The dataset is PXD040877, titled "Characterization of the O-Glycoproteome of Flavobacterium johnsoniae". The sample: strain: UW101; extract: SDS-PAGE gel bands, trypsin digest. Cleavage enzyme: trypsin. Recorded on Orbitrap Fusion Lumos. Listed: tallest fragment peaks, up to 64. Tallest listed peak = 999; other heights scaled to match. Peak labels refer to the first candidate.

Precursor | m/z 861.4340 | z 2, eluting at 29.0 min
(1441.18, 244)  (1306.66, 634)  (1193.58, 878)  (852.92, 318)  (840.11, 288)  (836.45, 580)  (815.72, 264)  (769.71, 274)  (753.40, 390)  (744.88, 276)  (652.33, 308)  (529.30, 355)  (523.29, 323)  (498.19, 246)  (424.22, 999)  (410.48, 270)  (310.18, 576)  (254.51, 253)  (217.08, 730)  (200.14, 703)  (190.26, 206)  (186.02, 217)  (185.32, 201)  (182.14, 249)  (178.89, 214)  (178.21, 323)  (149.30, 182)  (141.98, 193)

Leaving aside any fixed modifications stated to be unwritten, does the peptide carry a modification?
Negative.

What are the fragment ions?
310.18 is y2 +YK, 424.22 is y3 +N, 523.29 is y4 +V, 652.33 is y5 +E, 836.45 is y7 +AL, 1193.58 is y10 +NNE, 1306.66 is y11 +L, 753.40 is y13 2+ +AK, 217.08 is b2 +SE, 529.30 is b5 +AKL, 744.88 is y13-NH3 2+, 852.92 is p-NH3 2+, 200.14 is int AK

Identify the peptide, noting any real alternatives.
SEAKLNNEALEVNYK [very strong]

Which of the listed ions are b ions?
b2 and b5.

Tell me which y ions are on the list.
y2, y3, y4, y5, y7, y10, y11 and y13.

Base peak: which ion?
It is y3 at m/z 424.22: the last 3 residues (NYK), charge 1+.